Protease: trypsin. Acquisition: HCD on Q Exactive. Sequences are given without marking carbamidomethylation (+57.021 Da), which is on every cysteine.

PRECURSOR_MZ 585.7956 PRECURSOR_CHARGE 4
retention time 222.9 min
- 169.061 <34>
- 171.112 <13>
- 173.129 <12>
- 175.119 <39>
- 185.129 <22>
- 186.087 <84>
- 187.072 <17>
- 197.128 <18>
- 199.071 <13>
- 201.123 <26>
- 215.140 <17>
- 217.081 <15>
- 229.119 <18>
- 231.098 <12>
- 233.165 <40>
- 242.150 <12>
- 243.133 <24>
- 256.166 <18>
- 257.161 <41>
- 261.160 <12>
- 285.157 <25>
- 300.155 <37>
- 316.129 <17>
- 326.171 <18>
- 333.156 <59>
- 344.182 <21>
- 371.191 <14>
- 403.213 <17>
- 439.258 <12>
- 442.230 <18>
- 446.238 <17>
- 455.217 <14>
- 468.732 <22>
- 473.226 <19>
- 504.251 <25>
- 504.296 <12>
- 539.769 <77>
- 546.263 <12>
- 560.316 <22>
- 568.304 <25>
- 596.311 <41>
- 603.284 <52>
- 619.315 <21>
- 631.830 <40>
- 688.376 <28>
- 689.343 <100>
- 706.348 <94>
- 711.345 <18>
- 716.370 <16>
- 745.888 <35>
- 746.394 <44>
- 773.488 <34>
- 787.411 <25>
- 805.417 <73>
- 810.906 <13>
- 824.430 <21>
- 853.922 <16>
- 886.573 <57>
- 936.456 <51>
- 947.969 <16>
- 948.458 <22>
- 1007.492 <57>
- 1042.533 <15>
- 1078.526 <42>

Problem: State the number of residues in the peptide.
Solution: It contains 22 residues.

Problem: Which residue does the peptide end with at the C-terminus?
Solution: R = arginine.

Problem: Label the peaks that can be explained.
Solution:
m/z 175.119: y1 +R
m/z 619.315: y5
m/z 706.348: y6 +S
m/z 805.417: y7 +V
m/z 403.213: y7^2
m/z 936.456: y8 +M
m/z 468.732: y8^2
m/z 1007.492: y9 +A
m/z 504.251: y9^2
m/z 539.769: y10^2 +A
m/z 596.311: y11^2 +L
m/z 631.830: y12^2 +A
m/z 689.343: y13^2 +D
m/z 745.888: y14^2 +I
m/z 853.922: y16^2 +SE
m/z 947.969: y18^2 +ST
m/z 186.087: b2 +GQ
m/z 333.156: b3 +F
m/z 446.238: b4 +I
m/z 787.411: y7-H2O
m/z 169.061: b2-NH3
m/z 316.129: b3-NH3
m/z 173.129: internal-IS-CO
m/z 185.129: internal-AL
m/z 187.072: internal-DA
m/z 199.071: internal-SE-H2O
m/z 201.123: internal-IS
m/z 215.140: internal-EI-CO
m/z 217.081: internal-SE
m/z 229.119: internal-ID
m/z 233.165: internal-FI-CO
m/z 243.133: internal-EI
m/z 256.166: internal-ALA
m/z 261.160: internal-FI
m/z 300.155: internal-IDA
m/z 371.191: internal-DALA
m/z 746.394: y14^2 M+1

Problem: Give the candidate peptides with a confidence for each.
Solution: GQFISTSEIDALAAMVSDSNKR
Confidence: 0.99
Other contenders: none

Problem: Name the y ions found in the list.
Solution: y1, y5, y6, y7, y8, y9, y10, y11, y12, y13, y14, y16 and y18.

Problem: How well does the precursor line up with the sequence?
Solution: Calculated m/z 585.7930 implies an error of +4.5 ppm.

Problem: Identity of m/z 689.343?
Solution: The signal at m/z 689.343 corresponds to y13^2, namely the last 13 residues (DALAAMVSDSNKR), charge 2+.